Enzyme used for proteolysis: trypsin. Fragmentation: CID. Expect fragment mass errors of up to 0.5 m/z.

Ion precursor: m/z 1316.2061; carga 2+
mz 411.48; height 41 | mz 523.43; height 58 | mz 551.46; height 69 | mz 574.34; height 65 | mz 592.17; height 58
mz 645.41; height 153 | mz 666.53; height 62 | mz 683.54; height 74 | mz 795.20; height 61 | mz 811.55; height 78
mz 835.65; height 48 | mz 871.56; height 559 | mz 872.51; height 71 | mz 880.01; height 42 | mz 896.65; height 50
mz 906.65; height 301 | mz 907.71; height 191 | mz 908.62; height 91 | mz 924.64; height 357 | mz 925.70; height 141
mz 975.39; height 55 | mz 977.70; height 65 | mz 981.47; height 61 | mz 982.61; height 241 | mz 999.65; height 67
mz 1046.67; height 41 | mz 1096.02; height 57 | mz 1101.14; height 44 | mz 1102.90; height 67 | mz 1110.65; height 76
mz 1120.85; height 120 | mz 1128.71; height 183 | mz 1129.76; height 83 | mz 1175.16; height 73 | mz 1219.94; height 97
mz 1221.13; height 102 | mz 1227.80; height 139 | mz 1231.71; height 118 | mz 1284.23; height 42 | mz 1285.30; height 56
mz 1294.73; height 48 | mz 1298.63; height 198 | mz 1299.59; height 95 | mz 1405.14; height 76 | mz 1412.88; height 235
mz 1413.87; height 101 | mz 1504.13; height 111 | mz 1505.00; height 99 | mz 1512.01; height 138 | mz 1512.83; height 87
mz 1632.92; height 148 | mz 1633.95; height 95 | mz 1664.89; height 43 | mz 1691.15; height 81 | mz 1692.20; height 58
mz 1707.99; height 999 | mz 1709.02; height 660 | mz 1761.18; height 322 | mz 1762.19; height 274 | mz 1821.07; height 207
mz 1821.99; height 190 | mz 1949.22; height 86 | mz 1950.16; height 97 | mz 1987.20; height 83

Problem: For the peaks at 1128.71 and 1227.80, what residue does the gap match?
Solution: Here the gap is 99.09, a match for valine (V) with its residue mass of 99.07.

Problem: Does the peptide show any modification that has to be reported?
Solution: No, nothing to report.

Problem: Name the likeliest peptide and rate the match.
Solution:
- LGLGNIDKLPVVNAVEQPEAYYTK | high

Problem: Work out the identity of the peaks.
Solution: 411.48 is y3 | 551.46 is b6-NH3 | 574.34 is y4 | 645.41 is y5 | 666.53 is b7-NH3 | 683.54 is b7 | 811.55 is b8 | 871.56 is y7 | 872.51 is y7 isotope | 896.65 is a9 | 906.65 is b9-H2O | 924.64 is b9 | 925.70 is b9 isotope | 975.39 is y17++ | 981.47 is y8-H2O | 982.61 is y8-NH3 | 999.65 is y8 | 1102.90 is b11-H2O | 1110.65 is y9-H2O | 1120.85 is b11 | 1128.71 is y9 | 1129.76 is y9 isotope | 1219.94 is b12 | 1227.80 is y10 | 1298.63 is y11 | 1299.59 is y11 isotope | 1405.14 is b14 | 1412.88 is y12 | 1413.87 is y12 isotope | 1504.13 is b15 | 1505.00 is b15 isotope | 1512.01 is y13 | 1512.83 is y13 isotope | 1632.92 is b16 | 1633.95 is b16 isotope | 1707.99 is y15 | 1709.02 is y15 isotope | 1761.18 is b17 | 1762.19 is b17 isotope | 1821.07 is y16 | 1821.99 is y16 isotope | 1949.22 is y17 | 1950.16 is y17 isotope | 1987.20 is b19

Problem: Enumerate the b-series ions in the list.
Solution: b7, b8, b9, b11, b12, b14, b15, b16, b17 and b19.

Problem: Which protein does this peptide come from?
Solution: Phosphopentomutase (deoB, A6QDC3), residues 52 to 75.

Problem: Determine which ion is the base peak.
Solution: At m/z 1707.99: y15, corresponding to the last 15 residues (PVVNAVEQPEAYYTK), charge 1+.

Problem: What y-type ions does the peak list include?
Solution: y3, y4, y5, y7, y8, y9, y10, y11, y12, y13, y15, y16 and y17.